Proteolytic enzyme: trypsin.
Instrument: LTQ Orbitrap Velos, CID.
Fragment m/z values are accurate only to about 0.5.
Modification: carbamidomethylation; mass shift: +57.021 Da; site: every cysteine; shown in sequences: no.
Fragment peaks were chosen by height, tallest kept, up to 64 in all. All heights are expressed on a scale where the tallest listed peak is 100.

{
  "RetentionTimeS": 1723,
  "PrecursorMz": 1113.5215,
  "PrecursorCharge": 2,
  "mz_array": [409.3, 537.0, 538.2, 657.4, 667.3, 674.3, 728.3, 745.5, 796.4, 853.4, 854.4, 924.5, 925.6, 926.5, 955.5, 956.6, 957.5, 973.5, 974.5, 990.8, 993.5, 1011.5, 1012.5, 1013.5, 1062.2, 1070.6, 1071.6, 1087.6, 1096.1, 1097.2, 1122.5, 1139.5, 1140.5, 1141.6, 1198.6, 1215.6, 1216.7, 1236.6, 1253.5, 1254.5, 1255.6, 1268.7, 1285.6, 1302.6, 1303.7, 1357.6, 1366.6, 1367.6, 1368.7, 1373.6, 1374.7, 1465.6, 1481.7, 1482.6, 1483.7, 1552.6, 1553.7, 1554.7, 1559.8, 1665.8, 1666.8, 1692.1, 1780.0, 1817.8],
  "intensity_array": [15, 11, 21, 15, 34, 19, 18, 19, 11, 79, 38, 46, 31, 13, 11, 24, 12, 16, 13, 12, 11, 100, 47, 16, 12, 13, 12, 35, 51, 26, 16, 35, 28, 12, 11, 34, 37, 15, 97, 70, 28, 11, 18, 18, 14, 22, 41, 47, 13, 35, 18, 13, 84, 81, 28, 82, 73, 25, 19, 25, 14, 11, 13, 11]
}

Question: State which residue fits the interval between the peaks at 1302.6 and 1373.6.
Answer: The peaks are 71.0 apart, matching alanine (A) with residue mass 71.0.

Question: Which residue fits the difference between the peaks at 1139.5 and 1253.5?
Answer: Spacing 114.0 -> asparagine (N), residue mass 114.0.

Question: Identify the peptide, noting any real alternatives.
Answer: VFEANLADLNQSAGEEEAYR
Conf.: 99%

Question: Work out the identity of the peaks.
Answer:
ion	m/z
y3	409.3
y4	538.2
y5	667.3
y6	796.4
y7	853.4
y8	924.5
y9	1011.5
y10	1139.5
y11	1253.5
y12	1366.6
y13	1481.7
y14	1552.6
y15	1665.8
y16	1780.0
y18++	990.8
b6	674.3
b7	745.5
b9	973.5
b10	1087.6
b11	1215.6
b12	1302.6
b13	1373.6
b15	1559.8
b17	1817.8
y9-H2O	993.5
y10-NH3	1122.5
y11-NH3	1236.6
b6-NH3	657.4
b7-NH3	728.3
b9-H2O	955.5
b9-NH3	956.6
b10-NH3	1070.6
b11-NH3	1198.6
b12-NH3	1285.6
y7 13C	854.4
y8 13C	925.6
b9-NH3 13C	957.5
y9 13C	1012.5
y10 13C	1140.5
y11 13C	1254.5
b12 13C	1303.7
b13 13C	1374.7
y13 13C	1482.6
y14 13C	1553.7
y15 13C	1666.8

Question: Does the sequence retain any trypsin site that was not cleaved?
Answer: Zero.

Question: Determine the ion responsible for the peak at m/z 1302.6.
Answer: m/z 1302.6, ion b12, the first 12 residues (VFEANLADLNQS), charge 1+.

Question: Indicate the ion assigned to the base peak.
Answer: What appears at m/z 1011.5 is y9, namely the last 9 residues (SAGEEEAYR), charge 1+.

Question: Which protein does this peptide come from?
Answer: Small ribosomal subunit protein eS1B (LinJ35.0510, A4IAU1), residues 66 to 85; number of other genes with the same peptide: 1.